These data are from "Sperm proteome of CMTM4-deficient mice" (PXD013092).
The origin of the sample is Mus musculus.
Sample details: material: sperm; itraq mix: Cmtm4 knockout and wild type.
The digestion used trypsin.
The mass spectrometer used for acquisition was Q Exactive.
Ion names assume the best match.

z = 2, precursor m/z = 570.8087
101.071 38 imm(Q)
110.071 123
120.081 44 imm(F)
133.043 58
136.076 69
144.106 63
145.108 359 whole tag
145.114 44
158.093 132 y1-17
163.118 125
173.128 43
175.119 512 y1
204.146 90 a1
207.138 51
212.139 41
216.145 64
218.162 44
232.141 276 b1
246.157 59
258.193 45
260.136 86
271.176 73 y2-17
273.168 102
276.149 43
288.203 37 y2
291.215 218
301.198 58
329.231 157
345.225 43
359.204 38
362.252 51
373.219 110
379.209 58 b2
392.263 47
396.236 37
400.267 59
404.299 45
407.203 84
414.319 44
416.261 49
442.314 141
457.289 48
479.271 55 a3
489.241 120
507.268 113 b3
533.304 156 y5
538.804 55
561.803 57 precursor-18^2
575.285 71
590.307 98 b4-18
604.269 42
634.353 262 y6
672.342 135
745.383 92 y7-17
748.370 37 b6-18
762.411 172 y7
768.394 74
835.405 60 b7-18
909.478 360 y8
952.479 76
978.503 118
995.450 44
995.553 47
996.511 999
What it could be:
* (itraq4)-SFQTGTSIR (confidence 99%)
Mods: an iTRAQ 4-plex tag on the N-terminus | Bond coverage: 6 of 8 | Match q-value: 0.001 | Organism: Mus musculus | Neutral mass: 1139.603 Da